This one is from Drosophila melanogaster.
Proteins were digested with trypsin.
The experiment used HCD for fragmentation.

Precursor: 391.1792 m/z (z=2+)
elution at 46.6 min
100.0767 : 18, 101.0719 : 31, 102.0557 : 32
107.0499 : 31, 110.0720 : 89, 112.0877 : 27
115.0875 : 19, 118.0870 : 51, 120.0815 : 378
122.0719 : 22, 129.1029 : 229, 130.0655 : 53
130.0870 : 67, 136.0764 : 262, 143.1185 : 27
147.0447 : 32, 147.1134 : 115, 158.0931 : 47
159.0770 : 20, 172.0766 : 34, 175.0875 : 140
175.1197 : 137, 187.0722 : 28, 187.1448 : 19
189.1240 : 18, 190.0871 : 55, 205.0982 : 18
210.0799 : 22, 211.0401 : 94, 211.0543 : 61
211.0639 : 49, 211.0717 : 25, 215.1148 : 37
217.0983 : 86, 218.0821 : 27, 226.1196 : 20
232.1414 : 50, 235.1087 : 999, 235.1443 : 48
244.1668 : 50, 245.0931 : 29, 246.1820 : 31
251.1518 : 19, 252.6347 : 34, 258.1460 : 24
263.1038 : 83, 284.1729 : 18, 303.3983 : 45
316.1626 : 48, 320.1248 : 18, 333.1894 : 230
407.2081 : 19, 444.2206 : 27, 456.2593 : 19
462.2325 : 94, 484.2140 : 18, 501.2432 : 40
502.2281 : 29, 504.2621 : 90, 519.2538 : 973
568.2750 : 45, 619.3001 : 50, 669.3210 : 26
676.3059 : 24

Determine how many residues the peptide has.
7 residues.

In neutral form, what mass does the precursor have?
That works out to 780.344 Da: (m/z − 1.00728) × 2.

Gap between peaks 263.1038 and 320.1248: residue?
Gap: 57.0210 | Match: glycine (G) | Residue mass: 57.0215

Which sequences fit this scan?
DFGETGR - high

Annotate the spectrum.
235.1087 a2
519.2538 y5
120.0815 imm F
333.1894 y3
175.1197 y1
462.2325 y4
263.1038 b2
232.1414 y2
316.1626 y3-NH3
158.0931 y1-NH3
501.2432 y5-H2O
215.1148 y2-NH3
102.0557 imm E
502.2281 y5-NH3
245.0931 b2-H2O
187.0722 int. GE
112.0877 imm R-NH3
444.2206 y4-H2O
159.0770 int. TG
320.1248 b3
205.0982 int. FG